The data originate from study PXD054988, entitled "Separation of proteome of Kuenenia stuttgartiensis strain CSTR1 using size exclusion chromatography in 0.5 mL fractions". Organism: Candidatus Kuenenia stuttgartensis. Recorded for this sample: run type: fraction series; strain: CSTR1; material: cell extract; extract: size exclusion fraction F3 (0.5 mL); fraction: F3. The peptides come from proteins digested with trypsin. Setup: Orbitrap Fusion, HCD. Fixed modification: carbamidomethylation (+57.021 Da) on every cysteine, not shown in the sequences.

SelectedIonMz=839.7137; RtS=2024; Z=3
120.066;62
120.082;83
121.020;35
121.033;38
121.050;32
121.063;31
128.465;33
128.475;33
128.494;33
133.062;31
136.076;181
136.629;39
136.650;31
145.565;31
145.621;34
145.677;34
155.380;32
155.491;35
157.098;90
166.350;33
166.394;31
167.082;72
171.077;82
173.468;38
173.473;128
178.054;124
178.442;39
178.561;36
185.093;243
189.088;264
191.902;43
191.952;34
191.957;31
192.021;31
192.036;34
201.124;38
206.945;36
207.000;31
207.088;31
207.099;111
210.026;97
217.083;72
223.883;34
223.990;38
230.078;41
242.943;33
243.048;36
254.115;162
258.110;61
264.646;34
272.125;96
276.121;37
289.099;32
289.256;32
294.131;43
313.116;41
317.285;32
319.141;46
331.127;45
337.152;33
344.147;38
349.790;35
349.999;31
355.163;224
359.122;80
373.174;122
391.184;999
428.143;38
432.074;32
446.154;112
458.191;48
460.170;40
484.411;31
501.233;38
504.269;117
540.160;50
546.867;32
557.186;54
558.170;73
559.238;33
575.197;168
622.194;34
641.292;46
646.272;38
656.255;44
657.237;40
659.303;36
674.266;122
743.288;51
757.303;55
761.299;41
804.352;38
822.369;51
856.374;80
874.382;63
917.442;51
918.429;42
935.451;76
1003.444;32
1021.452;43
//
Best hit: DTNDEVSLFGNPTSNTSAYLPSST
Match probability: 99%
Elemental formula: C106H161N27O44; Calculated mass: 2516.1191 Da; Matched intensity: 61%; Bond coverage: 13 of 23; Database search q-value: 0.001; Protein: S-layer protein (KsCSTR_09970, A0A6G7GLF5); Position in protein: 394-417; Protein's organism: Kuenenia stuttgartiensis; Specificity: one end was not made by the enzyme; Stretches of unproven order: D1-T2, G10-Y19
Peak annotations:
y_4 391.184
a_2 189.088
internal PS 185.093
Imm-Y 136.076
b_5 575.197
internal PSS-H2O 254.115
y_4-H2O 373.174
b_6 674.266
y_5 504.269
b_4 446.154
y_2 207.099
internal PSS 272.125
internal PS-CO 157.098
Imm-F 120.082
internal NDE 359.122
b_8-H2O 856.374
b_5-NH3 558.170
b_2 217.083
internal PS-H2O 167.082
b_8 874.382
y_1 120.066
b_5-H2O 557.186
b_7-H2O 743.288
internal NDEV 458.191
internal FGN 319.141
b_3 331.127
b_6-H2O 656.255
y_3 294.131
b_9 1021.452
internal ND 230.078
b_7 761.299
b_3-H2O 313.116
b_6-NH3 657.237
internal TNDE 460.170
internal SL 201.124
internal PTSNT 501.233
b_4-H2O 428.143
internal DEV 344.147
a_6 646.272
y_3-H2O 276.121
b_9-H2O 1003.444